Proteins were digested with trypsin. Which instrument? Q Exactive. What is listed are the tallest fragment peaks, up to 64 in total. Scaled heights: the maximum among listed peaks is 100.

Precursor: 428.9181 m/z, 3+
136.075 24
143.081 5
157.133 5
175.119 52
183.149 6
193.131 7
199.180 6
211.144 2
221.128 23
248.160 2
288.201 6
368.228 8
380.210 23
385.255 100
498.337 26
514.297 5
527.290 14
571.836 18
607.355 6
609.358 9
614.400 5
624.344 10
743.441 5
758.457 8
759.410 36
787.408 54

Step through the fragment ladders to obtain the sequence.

Neutral precursor mass: 1283.732 Da, from m/z 428.9181 at charge 3+.

Here is the y series, read from the C-terminus and starting from water plus a proton (19.018):
y1 175.119: +156.101 = R
y2 288.201: +113.082 = L/I
y3 385.255: +97.054 = P
y4 498.337: +113.082 = L/I
y6 758.457: +260.120 = tentatively L/I + M(+15.99), or P + Y, order unknown
Beyond the last y ion, up to the whole peptide (MH+): 526.28 = an unresolved gap

Beginning at a proton (1.007), read the b ions from the N-terminus:
b2 143.081: +142.074 = maybe A + A
b 527.290: +384.209 = an unresolved gap
b 624.344: +97.054 = P
b 787.408: +163.064 = Y

What the steps support is (142.074 Da)(384.209 Da)PYLPLR; they leave the rest open. L is written for L/I.

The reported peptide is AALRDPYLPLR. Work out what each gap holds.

AA weighs 142.074, for the gap of 142.074.
LRD weighs 384.212, for the gap of 384.209.
The peptide's calculated mass is 1283.735 Da.

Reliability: near certain
Fragment assignments: immonium Y 136.08, b2 143.08, y1 175.12, LP-CO internal 183.15, y3++ 193.13, LP internal 211.14, y2 288.20, y3-NH3 368.23, y3 385.26, y4 498.34, b5 527.29, y9++ 571.84, y10++ 607.36, b6 624.34, y6 758.46, a7 759.41, b7 787.41